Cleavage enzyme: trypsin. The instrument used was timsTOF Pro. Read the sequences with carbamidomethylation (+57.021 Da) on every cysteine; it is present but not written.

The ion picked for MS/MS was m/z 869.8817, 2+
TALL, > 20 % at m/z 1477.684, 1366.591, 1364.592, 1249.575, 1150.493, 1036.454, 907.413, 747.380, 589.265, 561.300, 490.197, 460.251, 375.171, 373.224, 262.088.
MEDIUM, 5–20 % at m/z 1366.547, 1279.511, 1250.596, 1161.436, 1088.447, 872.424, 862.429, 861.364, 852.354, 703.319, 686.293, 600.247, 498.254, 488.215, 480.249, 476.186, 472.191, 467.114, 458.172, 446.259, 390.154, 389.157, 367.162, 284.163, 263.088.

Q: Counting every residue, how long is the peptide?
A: It has 14 residues.

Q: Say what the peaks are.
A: b4 (490.197), y9 (1150.493), y5 (561.300), y4 (460.251), y11 (1364.592), y3 (373.224), b5 (589.265), y12 (1477.684), y7 (907.413), b2 (262.088), y6 (747.380), y8 (1036.454), y10 (1249.575), b3 (375.171), precursor-17^2+ (861.364), b11 (1366.547), b4-18 (472.191), b6 (703.319), b10 (1279.511), b9-17 (1161.436), b6-17 (686.293)

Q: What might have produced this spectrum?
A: TCIDVNECWTSPTR [secure]

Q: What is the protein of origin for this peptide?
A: Fibulin-2 (JEQ12_008603, A0A836CUC9), residues 923 to 936.

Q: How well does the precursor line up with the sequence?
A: Error +2.2 ppm vs. calculated m/z 869.8798.